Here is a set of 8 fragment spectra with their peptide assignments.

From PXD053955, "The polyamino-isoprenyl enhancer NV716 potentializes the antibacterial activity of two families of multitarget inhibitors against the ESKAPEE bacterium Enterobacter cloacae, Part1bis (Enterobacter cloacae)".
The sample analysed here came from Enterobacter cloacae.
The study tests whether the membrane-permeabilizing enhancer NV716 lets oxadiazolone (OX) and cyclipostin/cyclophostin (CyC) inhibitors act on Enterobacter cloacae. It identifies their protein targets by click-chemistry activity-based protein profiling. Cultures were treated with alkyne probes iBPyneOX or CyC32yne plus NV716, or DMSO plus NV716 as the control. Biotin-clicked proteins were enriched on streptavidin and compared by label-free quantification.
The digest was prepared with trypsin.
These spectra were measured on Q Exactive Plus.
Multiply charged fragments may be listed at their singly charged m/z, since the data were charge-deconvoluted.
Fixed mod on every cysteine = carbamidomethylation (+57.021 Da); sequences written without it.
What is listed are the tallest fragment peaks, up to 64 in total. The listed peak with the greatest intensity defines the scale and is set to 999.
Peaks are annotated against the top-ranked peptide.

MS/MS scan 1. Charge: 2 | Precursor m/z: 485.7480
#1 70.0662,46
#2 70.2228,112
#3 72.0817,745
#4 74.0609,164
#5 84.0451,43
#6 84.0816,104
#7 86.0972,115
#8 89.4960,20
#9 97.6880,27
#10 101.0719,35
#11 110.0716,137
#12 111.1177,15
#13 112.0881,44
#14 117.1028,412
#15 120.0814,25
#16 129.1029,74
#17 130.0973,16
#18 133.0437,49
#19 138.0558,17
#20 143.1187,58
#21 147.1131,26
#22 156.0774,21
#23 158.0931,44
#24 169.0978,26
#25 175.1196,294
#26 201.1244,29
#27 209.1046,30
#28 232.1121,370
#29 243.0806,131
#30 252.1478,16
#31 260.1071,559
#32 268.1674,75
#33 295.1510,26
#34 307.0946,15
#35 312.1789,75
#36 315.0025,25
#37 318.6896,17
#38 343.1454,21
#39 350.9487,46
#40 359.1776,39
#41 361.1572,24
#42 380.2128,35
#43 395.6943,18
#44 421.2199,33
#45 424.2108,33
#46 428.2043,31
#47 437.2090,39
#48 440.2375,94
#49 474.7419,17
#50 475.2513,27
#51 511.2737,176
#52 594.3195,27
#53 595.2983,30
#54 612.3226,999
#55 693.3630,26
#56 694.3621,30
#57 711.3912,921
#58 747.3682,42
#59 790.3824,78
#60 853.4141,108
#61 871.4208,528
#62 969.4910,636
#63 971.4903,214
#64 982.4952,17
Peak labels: 612.3226 = y5; 711.3912 = y6; 72.0817 = V immonium; 260.1071 = b2; 871.4208 = y7; 232.1121 = a2; 175.1196 = y1; 511.2737 = y4; 74.0609 = T immonium; 110.0716 = H immonium; 853.4141 = y7-H2O; 440.2375 = y3; 312.1789 = y2; 133.0437 = C(cam) immonium; 158.0931 = y1-NH3; 112.0881 = R-NH3 immonium; 84.0451 = Q-NH3 immonium; 359.1776 = b3; 101.0719 = Q immonium; 595.2983 = y5-NH3; 694.3621 = y6-NH3; 201.1244 = int VT; 295.1510 = y2-NH3; 361.1572 = int CVT; 343.1454 = int CVT-H2O
Suggested sequence: VCVTAQHR, probability 99%
Mods: only the fixed ones
Protein match: UDP-N-acetylglucosamine 2-epimerase (wecB, A0A3R9AHX2)
Location: 33-40
Precursor neutral mass: 969.481 Da

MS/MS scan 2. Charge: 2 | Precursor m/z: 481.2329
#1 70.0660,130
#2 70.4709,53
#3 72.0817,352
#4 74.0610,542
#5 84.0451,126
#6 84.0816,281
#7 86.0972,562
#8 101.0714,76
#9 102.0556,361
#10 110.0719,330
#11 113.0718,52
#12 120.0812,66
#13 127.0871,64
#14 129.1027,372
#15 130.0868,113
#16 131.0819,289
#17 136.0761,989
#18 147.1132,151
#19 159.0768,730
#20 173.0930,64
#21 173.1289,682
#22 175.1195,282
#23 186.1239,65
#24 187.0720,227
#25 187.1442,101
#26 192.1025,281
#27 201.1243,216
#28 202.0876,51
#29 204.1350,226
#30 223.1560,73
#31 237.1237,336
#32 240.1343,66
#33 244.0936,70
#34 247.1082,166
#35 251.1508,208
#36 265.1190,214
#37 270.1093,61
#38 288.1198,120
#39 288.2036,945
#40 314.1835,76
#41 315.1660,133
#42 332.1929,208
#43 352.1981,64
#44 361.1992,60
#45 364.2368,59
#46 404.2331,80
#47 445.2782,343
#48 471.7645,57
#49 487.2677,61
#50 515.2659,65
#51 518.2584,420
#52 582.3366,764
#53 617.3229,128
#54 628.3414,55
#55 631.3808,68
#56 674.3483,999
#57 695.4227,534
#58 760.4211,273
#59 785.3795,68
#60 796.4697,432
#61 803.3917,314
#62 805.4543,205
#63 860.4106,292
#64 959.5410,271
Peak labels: 674.3483 = y6; 288.2036 = y2; 159.0768 = b2; 86.0972 = L/I immonium; 74.0610 = a1; 518.2584 = y4; 102.0556 = E immonium; 72.0817 = V immonium; 803.3917 = y7; 860.4106 = y8; 131.0819 = a2; 175.1195 = y1; 617.3229 = y5; 84.0451 = E-H2O immonium; 288.1198 = b3; 244.0936 = int GEG; 785.3795 = y7-H2O; 270.1093 = b3-H2O
Suggested sequence: TGEGVDDLR, probability 99%
Mods: none
Precursor neutral mass: 960.451 Da

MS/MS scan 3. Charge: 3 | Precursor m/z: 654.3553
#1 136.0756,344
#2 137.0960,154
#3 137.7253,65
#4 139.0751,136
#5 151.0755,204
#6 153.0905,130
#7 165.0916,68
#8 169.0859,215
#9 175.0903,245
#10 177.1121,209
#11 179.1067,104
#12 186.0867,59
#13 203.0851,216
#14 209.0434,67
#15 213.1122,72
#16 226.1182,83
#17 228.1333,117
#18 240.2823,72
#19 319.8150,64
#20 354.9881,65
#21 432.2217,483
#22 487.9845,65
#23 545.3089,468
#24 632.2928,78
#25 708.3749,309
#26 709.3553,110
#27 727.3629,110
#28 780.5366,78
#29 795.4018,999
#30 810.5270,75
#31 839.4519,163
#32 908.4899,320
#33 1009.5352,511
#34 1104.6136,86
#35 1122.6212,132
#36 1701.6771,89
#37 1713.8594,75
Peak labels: 795.4018 = y7; 1009.5352 = y9; 432.2217 = y4; 545.3089 = y5; 136.0756 = Y immonium; 908.4899 = y8; 708.3749 = y6; 175.0903 = a2; 203.0851 = b2; 839.4519 = b9; 1122.6212 = y10; 228.1333 = int LN; 1104.6136 = y10-H2O; 226.1182 = int PGA
Suggested sequence: AMLNPGAALLTLSYLGAER, probability 90%
Mods: none
Precursor neutral mass: 1960.044 Da

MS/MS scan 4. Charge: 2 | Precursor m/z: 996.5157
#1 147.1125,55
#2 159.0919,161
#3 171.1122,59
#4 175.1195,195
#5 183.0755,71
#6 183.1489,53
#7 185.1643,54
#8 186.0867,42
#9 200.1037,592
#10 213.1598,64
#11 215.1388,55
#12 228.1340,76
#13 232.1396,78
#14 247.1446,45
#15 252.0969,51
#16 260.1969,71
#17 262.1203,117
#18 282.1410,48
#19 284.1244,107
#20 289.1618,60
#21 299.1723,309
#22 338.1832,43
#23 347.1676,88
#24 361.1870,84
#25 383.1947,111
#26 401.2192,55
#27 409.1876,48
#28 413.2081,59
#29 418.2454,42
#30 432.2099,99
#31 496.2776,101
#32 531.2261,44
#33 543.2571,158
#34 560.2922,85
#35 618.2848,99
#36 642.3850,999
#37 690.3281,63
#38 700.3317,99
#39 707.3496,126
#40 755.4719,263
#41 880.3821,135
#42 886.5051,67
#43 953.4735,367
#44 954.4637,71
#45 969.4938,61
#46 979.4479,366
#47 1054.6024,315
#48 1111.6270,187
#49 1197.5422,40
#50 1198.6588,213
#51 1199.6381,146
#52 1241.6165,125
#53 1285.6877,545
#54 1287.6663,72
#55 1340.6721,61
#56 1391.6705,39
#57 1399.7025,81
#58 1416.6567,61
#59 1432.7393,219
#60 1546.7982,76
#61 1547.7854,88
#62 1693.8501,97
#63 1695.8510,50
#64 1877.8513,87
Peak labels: 642.3850 = y6; 200.1037 = b2; 1285.6877 = y13; 1054.6024 = y10; 299.1723 = b3; 755.4719 = y7; 1432.7393 = y14; 1198.6588 = y12; 1111.6270 = y11; 543.2571 = b5-NH3; 707.3496 = b6; 262.1203 = int FN; 383.1947 = int PADV; 284.1244 = int PAD; 496.2776 = int PADVL; 1693.8501 = y16; 560.2922 = b5; 361.1870 = int VFN; 228.1340 = int QV; 1546.7982 = y15; 183.0755 = b2-NH3; 260.1969 = y2; 886.5051 = y8; 213.1598 = int VL; 690.3281 = b6-NH3; 147.1125 = y1; 185.1643 = int VL-CO; 282.1410 = b3-NH3; 409.1876 = int FNF; 247.1446 = int VF
Suggested sequence: AQVFNFSSGPAMLPADVLK, probability 99%
Mods: none
Protein match: Phosphoserine aminotransferase (serC, A0A2T4Y094)
Location: 2-20
Precursor neutral mass: 1991.017 Da

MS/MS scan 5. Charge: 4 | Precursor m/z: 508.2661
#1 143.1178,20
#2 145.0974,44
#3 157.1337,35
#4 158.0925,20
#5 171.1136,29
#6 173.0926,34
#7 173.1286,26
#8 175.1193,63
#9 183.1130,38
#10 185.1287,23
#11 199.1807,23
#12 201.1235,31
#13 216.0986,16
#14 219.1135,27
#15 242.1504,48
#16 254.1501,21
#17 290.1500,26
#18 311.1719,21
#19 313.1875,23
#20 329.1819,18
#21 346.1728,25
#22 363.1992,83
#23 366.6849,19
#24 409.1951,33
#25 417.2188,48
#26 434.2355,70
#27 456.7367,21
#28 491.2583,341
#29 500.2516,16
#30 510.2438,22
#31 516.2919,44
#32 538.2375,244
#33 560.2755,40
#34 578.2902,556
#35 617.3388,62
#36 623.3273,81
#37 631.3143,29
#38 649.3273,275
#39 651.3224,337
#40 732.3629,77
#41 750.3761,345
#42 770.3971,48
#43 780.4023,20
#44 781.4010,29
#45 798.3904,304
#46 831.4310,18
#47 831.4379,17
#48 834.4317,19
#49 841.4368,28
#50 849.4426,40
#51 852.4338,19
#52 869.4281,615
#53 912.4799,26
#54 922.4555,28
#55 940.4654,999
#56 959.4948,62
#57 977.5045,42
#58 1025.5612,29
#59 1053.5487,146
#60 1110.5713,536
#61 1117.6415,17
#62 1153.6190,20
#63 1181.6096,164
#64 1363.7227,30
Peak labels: 940.4654 = b8; 869.4281 = b7; 578.2902 = y6; 1110.5713 = b10; 750.3761 = y8; 491.2583 = y5; 651.3224 = b5; 798.3904 = b6; 649.3273 = y7; 538.2375 = b4; 1181.6096 = b11; 1053.5487 = b9; 363.1992 = y3; 623.3273 = a5; 732.3629 = y8-H2O; 434.2355 = y4; 175.1193 = y1; 959.4948 = y11-H2O; 242.1504 = int AIG; 770.3971 = b15^2; 145.0974 = int TA-CO; 977.5045 = y11; 849.4426 = y9; 560.2755 = y6-H2O; 183.1130 = int VT-H2O; 157.1337 = int AI-CO; 173.0926 = int TA; 409.1951 = b3; 201.1235 = int VT; 1363.7227 = b13-H2O; 171.1136 = int IG; 1025.5612 = a9; 631.3143 = y7-H2O; 841.4368 = a7; 922.4555 = b8-H2O; 219.1135 = int FA; 290.1500 = int FAA; 173.1286 = int VT-CO; 346.1728 = y3-NH3; 313.1875 = int AAIG; 185.1287 = int AI; 510.2438 = a4; 1153.6190 = a11; 143.1178 = int IG-CO; 158.0925 = y1-NH3; 366.6849 = y8-H2O^2; 834.4317 = b17^2; 329.1819 = int GAVT; 831.4310 = y9-H2O; 216.0986 = int ASG
Suggested sequence: RHDEIFAAIGAVTASGASTR, probability 99%
Mods: none
Protein match: Esterase (ybfF, A0A7H8UJD0)
Location: 123-142
Precursor neutral mass: 2029.035 Da

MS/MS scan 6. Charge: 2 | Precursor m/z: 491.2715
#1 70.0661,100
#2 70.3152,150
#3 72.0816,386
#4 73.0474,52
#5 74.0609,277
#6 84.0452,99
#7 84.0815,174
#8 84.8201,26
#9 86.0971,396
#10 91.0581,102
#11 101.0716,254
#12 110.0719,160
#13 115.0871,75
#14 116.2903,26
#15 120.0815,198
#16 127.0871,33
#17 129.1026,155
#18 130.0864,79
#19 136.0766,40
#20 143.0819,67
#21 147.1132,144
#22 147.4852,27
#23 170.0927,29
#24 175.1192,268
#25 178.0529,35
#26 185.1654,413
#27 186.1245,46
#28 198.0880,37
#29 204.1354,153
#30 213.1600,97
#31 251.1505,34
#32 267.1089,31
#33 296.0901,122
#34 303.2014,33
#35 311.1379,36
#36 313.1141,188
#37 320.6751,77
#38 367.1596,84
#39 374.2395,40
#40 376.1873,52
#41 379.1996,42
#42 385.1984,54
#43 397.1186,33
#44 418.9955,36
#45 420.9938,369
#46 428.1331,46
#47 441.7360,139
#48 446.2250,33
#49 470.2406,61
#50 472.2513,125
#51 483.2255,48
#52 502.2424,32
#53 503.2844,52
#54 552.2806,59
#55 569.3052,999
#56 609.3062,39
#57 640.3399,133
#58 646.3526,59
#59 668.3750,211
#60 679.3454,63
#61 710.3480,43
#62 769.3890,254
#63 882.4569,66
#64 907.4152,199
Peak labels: 185.1654 = a2; 86.0971 = L/I immonium; 72.0816 = V immonium; 769.3890 = y7; 84.0815 = K-NH3 immonium; 110.0719 = H immonium; 129.1026 = y1-H2O; 204.1354 = y2; 147.1132 = y1; 441.7360 = y8^2; 640.3399 = y6; 84.0452 = E-H2O immonium; 213.1600 = b2; 130.0864 = y1-NH3; 320.6751 = y6^2; 882.4569 = y8; 679.3454 = b6; 385.1984 = y7^2; 503.2844 = y5; 376.1873 = y7-H2O^2; 186.1245 = y2-H2O; 374.2395 = y4; 303.2014 = y3
Suggested sequence: VIEHEAVGK, probability 99%
Mods: none
Protein match: YbaK/prolyl-tRNA synthetase associated domain-containing protein (HWQ14_18530, A0A7H8UIU6)
Location: 27-35
Precursor neutral mass: 980.528 Da

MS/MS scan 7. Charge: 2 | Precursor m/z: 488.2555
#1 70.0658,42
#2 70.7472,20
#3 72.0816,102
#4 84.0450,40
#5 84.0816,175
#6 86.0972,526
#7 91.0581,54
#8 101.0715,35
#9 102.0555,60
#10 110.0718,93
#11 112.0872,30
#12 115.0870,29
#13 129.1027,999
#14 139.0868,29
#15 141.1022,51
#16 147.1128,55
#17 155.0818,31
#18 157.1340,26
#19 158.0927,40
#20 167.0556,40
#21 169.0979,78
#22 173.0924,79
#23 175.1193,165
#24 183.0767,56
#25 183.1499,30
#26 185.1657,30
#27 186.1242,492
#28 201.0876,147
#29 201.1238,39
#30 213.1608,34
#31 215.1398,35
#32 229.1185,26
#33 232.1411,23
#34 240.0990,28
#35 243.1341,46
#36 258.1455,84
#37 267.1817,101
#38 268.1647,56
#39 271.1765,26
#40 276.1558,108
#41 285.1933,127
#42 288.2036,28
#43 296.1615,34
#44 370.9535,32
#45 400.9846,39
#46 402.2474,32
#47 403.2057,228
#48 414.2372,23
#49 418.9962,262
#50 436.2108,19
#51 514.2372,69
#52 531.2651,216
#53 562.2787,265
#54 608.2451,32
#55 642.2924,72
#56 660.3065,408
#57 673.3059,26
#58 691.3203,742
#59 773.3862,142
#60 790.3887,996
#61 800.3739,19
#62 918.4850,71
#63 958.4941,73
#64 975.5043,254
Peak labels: 790.3887 = y6; 691.3203 = y5; 86.0972 = L/I immonium; 186.1242 = b2; 562.2787 = y4; 975.5043 = prec; 84.0816 = K-NH3 immonium; 175.1193 = y1; 285.1933 = b3; 72.0816 = V immonium; 267.1817 = b3-H2O; 169.0979 = b2-NH3; 918.4850 = y7; 102.0555 = E immonium; 268.1647 = b3-NH3; 158.0927 = y1-NH3; 84.0450 = E-H2O immonium; 201.1238 = int VE-CO; 402.2474 = y3; 112.0872 = R-NH3 immonium; 288.2036 = y2; 271.1765 = y2-NH3; 229.1185 = int VE; 673.3059 = y5-H2O; 414.2372 = b4
Suggested sequence: GKVECNLR, probability 99%
Mods: only the fixed ones
Precursor neutral mass: 974.496 Da

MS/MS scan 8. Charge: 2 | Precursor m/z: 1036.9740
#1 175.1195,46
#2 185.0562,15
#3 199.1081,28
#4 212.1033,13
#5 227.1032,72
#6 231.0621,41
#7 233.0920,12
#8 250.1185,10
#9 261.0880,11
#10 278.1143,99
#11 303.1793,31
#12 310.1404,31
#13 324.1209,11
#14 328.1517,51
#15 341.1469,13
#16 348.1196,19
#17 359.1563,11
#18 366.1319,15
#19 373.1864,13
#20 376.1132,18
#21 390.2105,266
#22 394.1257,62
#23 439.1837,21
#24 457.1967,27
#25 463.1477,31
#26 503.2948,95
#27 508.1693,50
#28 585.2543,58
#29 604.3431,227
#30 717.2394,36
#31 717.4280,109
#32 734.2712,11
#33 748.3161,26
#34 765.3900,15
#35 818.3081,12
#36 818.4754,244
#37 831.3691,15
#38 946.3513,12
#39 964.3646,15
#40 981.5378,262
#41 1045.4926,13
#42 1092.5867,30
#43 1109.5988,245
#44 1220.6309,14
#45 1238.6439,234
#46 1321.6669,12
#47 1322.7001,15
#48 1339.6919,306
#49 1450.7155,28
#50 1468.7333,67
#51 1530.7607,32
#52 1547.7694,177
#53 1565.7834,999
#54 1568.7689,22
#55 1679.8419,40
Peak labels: 1565.7834 = y13; 1339.6919 = y11; 390.2105 = y3; 981.5378 = y8; 1109.5988 = y9; 818.4754 = y7; 1238.6439 = y10; 604.3431 = y5; 1547.7694 = y13-H2O; 717.4280 = y6; 278.1143 = int YN; 503.2948 = y4; 227.1032 = int PE; 1468.7333 = y12; 394.1257 = b3; 585.2543 = int PETEQ; 328.1517 = int PET; 508.1693 = b4; 175.1195 = y1; 231.0621 = b2; 1679.8419 = y14; 717.2394 = b6-NH3; 303.1793 = y2; 310.1404 = int PET-H2O; 1450.7155 = y12-H2O; 199.1081 = int PE-CO; 457.1967 = int PETE; 748.3161 = int PETEQY; 376.1132 = b3-H2O; 366.1319 = a3; 964.3646 = b8; 1220.6309 = y10-H2O; 373.1864 = y3-NH3; 341.1469 = int NPE; 212.1033 = int NP; 946.3513 = b8-H2O; 734.2712 = b6; 359.1563 = int TEQ; 250.1185 = int YN-CO
Suggested sequence: DDYNPETEQYTLTISQR, probability 99%
Mods: none
Precursor neutral mass: 2071.933 Da